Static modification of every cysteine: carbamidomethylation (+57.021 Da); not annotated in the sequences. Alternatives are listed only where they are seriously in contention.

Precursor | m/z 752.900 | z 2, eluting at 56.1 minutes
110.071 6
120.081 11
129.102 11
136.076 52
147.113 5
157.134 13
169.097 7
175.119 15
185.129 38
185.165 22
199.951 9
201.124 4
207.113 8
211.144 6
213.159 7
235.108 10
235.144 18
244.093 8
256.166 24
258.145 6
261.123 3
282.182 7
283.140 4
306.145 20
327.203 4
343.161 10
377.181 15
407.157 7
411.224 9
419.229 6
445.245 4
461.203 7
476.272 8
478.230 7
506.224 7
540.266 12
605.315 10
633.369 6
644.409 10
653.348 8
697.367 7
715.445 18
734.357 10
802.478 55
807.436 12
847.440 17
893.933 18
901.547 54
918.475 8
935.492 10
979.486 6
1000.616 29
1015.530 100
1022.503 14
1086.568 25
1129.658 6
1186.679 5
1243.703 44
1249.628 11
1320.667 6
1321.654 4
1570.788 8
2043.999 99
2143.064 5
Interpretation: IAAYAPALEELSEK 99%
Modifications: none
Molecular formula: C68H109N15O23
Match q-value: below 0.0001
Protein: Endonuclease MutS2 (mutS, A0A0B7GZM3)
Neutral mass: 1503.785 Da
What each peak is:
110.071 6 ?
120.081 11 ?
129.102 11 y1-18
136.076 52 imm(Y)
147.113 5 y1
157.134 13 a2
169.097 7 ?
175.119 15 ?
185.129 38 b2
185.165 22 ?
199.951 9 ?
201.124 4 ?
207.113 8 ?
211.144 6 ?
213.159 7 ?
235.108 10 ?
235.144 18 ?
244.093 8 ?
256.166 24 b3
258.145 6 y2-18
261.123 3 ?
282.182 7 internal PAL
283.140 4 ?
306.145 20 internal AAY
327.203 4 ?
343.161 10 ?
377.181 15 ?
407.157 7 ?
411.224 9 internal PALE
419.229 6 b4
445.245 4 ?
461.203 7 ?
476.272 8 y4
478.230 7 ?
506.224 7 ?
540.266 12 internal PALEE
605.315 10 y5
633.369 6 ?
644.409 10 ?
653.348 8 internal PALEEL
697.367 7 ?
715.445 18 ?
734.357 10 y6
802.478 55 ?
807.436 12 ?
847.440 17 y7
893.933 18 ?
901.547 54 ?
918.475 8 y8
935.492 10 ?
979.486 6 ?
1000.616 29 ?
1015.530 100 y9
1022.503 14 ?
1086.568 25 y10
1129.658 6 ?
1186.679 5 ?
1243.703 44 ?
1249.628 11 y11
1320.667 6 y12
1321.654 4 ?
1570.788 8 ?
2043.999 99 ?
2143.064 5 ?
Probable second peptide in the scan: VYGGEVVSAGSILVR [z=2] - y1 175.119, b4 377.181, b5 506.224, y6 644.409, y7 715.445, y8 802.478, y9 901.547, y10 1000.616, y11 1129.658, y12 1186.679, y13 1243.703

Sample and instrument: Sample conditions: organism: Treponema phagedenis; material: cell pellet. Enzymatic digestion was performed using trypsin. Source instrument: Q Exactive.